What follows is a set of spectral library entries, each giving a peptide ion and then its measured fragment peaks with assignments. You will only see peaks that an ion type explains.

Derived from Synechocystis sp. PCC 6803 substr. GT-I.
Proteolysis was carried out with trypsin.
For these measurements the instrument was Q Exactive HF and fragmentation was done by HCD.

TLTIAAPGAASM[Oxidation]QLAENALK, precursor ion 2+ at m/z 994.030
1. (185.1285,3) "int IA"
2. (187.1441,10) "a2"
3. (215.1392,15) "b2"
4. (226.1187,7) "int APG"
5. (268.1657,6) "int TIA-H2O"
6. (286.1761,9) "int TIA"
7. (297.1557,3) "int AAPG"
8. (298.1761,17) "b3-H2O"
9. (316.1866,15) "b3"
10. (357.2133,6) "int TIAA"
11. (411.2603,11) "b4-H2O"
12. (429.2712,4) "b4"
13. (445.2769,4) "y4"
14. (482.2974,15) "b5-H2O"
15. (500.3080,8) "b5"
16. (553.3348,19) "b6-H2O"
17. (571.3453,6) "b6"
18. (574.3200,4) "y5"
19. (645.3571,7) "y6"
20. (676.8616,5) "y14-CH4SO²⁺"
21. (708.8611,39) "y14²⁺"
22. (744.3805,10) "y15²⁺"
23. (758.4406,4) "y7"
24. (1056.5747,3) "y10-CH4SO"
25. (1120.5673,8) "y10"
26. (1127.6078,3) "y11-CH4SO"
27. (1191.6053,8) "y11"
28. (1255.6654,3) "y13-CH4SO"
29. (1262.6488,3) "y12"
30. (1319.6636,7) "y13"
31. (1352.7184,49) "y14-CH4SO"
32. (1398.7070,4) "y14-H2O"
33. (1399.6947,6) "y14-NH3"
34. (1416.7163,100) "y14"
35. (1423.7550,9) "y15-CH4SO"
36. (1487.7531,18) "y15"
37. (1494.7924,6) "y16-CH4SO"
38. (1558.7898,12) "y16"
Assignment confidence: confident

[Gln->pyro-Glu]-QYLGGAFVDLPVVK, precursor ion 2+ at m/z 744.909
1. (120.0810,49) "imm F"
2. (130.0865,9) "y1-NH3"
3. (136.0759,4) "imm Y"
4. (147.1128,19) "y1"
5. (169.1338,5) "int PV-CO"
6. (186.0871,6) "int GGA"
7. (197.1288,12) "int PV"
8. (219.1133,5) "int AF"
9. (228.1346,13) "int LGG"
10. (246.1813,18) "y2"
11. (247.1081,6) "a2"
12. (276.1346,4) "int GAF"
13. (296.1973,12) "int PVV"
14. (299.1716,5) "int LGGA"
15. (326.1712,4) "int DLP"
16. (333.1547,6) "int GGAF"
17. (360.1925,9) "a3"
18. (362.1711,7) "int FVD"
19. (388.1866,27) "b3"
20. (425.2396,6) "int VDLP"
21. (442.3027,77) "y4"
22. (445.2085,38) "b4"
23. (474.2351,26) "a5"
24. (502.2298,100) "b5"
25. (545.2725,6) "a6"
26. (555.3867,32) "y5"
27. (573.2672,47) "b6"
28. (670.4135,47) "y6"
29. (720.3346,9) "b7"
30. (769.4832,42) "y7"
31. (916.5505,58) "y8"
32. (987.5909,12) "y9"
33. (1044.6079,15) "y10"
34. (1101.6309,28) "y11"
Assignment confidence: confident

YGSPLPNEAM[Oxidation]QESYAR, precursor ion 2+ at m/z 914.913
1. (136.0758,8) "imm Y"
2. (175.1190,8) "y1"
3. (183.1494,18) "int PL-CO"
4. (211.1438,10) "int PL"
5. (212.1027,3) "int PN"
6. (221.0919,10) "b2"
7. (246.1564,3) "y2"
8. (280.1653,11) "int SPL-H2O"
9. (298.1763,2) "int SPL"
10. (308.1236,10) "b3"
11. (341.1455,8) "int PNE"
12. (355.1978,4) "int GSPL"
13. (377.1823,2) "a4"
14. (405.1764,4) "b4"
15. (409.2202,2) "y3"
16. (490.2662,11) "a5"
17. (496.2510,10) "y4"
18. (500.2508,4) "b5-H2O"
19. (518.2606,14) "b5"
20. (624.2869,12) "y11-CH4SO²⁺"
21. (647.7751,5) "y11-NH3²⁺"
22. (656.2855,81) "y11²⁺"
23. (712.8267,4) "y12²⁺"
24. (753.3519,4) "y6"
25. (761.3544,20) "y13²⁺"
26. (804.8666,4) "y14²⁺"
27. (900.3856,4) "y7"
28. (907.4267,5) "y8-CH4SO"
29. (971.4219,12) "y8"
30. (1100.4620,4) "y9"
31. (1214.5076,5) "y10"
32. (1247.5653,54) "y11-CH4SO"
33. (1294.5406,4) "y11-NH3"
34. (1311.5630,100) "y11"
35. (1360.6426,3) "y12-CH4SO"
36. (1424.6508,4) "y12"
37. (1521.7029,4) "y13"
Assignment confidence: confident

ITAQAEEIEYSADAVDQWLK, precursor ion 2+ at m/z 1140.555
1. (187.1446,8) "a2"
2. (197.1288,10) "b2-H2O"
3. (200.1033,19) "int AQ"
4. (215.1392,25) "b2"
5. (260.1968,13) "y2"
6. (268.1658,16) "b3-H2O"
7. (271.1401,10) "int AQA"
8. (301.1509,22) "int TAQ"
9. (329.1460,8) "int QAE"
10. (330.1296,11) "int AEE"
11. (372.1888,22) "int TAQA"
12. (414.2346,16) "b4"
13. (443.2150,8) "int AEEI"
14. (446.2762,19) "y3"
15. (458.1885,9) "int QAEE"
16. (468.2439,7) "b5-NH3"
17. (485.2720,17) "b5"
18. (557.3090,7) "y4-NH3"
19. (574.3350,30) "y4"
20. (596.3026,8) "b6-H2O"
21. (597.2873,8) "b6-NH3"
22. (614.3151,19) "b6"
23. (689.3622,40) "y5"
24. (725.3477,12) "b7-H2O"
25. (726.3362,9) "b7-NH3"
26. (743.3572,33) "b7"
27. (788.4306,16) "y6"
28. (856.4438,12) "b8"
29. (859.4680,36) "y7"
30. (974.4955,27) "y8"
31. (1045.5323,38) "y9"
32. (1132.5649,77) "y10"
33. (1295.6287,81) "y11"
34. (1406.6573,16) "y12-H2O"
35. (1424.6707,100) "y12"
36. (1537.7561,54) "y13"
37. (1648.7880,8) "y14-H2O"
38. (1666.7981,40) "y14"
39. (1795.8412,39) "y15"
40. (1866.8774,32) "y16"
Assignment confidence: confident

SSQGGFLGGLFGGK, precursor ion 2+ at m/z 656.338
1. (101.0714,89) "imm Q"
2. (120.0810,20) "imm F"
3. (129.1022,5) "y1-H2O"
4. (147.0764,15) "a2"
5. (157.0608,16) "b2-H2O"
6. (175.0715,15) "b2"
7. (186.0879,3) "int QG"
8. (204.1344,6) "y2"
9. (216.0983,12) "int SQ"
10. (243.1081,3) "int QGG"
11. (261.1562,30) "y3"
12. (285.1196,13) "b3-H2O"
13. (360.1519,11) "b4"
14. (408.2243,47) "y4"
15. (521.3080,6) "y5"
16. (578.3307,15) "y6"
17. (635.3508,83) "y7"
18. (748.4341,59) "y8"
19. (895.5061,14) "y9"
20. (952.5251,33) "y10"
21. (1009.5472,100) "y11"
22. (1120.5787,6) "y12-NH3"
Assignment confidence: confident